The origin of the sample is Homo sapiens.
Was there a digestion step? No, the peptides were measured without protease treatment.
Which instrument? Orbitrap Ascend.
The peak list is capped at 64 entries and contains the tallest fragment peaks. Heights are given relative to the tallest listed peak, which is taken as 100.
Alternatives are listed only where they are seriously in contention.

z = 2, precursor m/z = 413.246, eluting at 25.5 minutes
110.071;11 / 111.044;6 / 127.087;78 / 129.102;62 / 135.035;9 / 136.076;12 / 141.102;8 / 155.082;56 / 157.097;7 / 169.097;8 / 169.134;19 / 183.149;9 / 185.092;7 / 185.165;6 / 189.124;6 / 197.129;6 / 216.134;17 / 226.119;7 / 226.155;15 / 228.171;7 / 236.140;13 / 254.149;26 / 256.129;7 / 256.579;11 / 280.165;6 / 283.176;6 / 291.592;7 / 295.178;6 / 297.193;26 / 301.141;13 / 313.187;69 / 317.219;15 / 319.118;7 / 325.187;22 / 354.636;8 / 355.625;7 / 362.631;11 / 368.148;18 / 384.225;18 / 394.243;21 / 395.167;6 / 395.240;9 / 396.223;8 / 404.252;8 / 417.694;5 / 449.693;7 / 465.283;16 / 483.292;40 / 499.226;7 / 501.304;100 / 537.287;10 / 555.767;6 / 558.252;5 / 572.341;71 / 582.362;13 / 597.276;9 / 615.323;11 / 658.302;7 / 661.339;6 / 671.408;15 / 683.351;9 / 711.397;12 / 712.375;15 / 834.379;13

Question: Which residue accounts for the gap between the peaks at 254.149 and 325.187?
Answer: Here the gap is 71.038, a match for alanine (A) with its residue mass of 71.037.

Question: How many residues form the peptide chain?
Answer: 9 residues long.

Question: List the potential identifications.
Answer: GPVAPSKVA (almost certain, 99%)

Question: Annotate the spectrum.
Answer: a2 at 127.087; internal AP-CO at 141.102; b2 at 155.082; internal PS-CO at 157.097; internal AP at 169.097; internal PV-CO at 169.134; internal PS at 185.092; y2 at 189.124; internal PV at 197.129; internal SK at 216.134; a3 at 226.155; internal KV at 228.171; b3-H2O at 236.140; b3 at 254.149; internal APS at 256.129; internal PSK-H2O at 295.178; a4 at 297.193; internal PSK at 313.187; y3 at 317.219; b4 at 325.187; internal APSK at 384.225; y4 at 404.252; y5-H2O at 483.292; y5 at 501.304; y6 at 572.341; y7 at 671.408

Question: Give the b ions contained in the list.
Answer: b2, b3 and b4.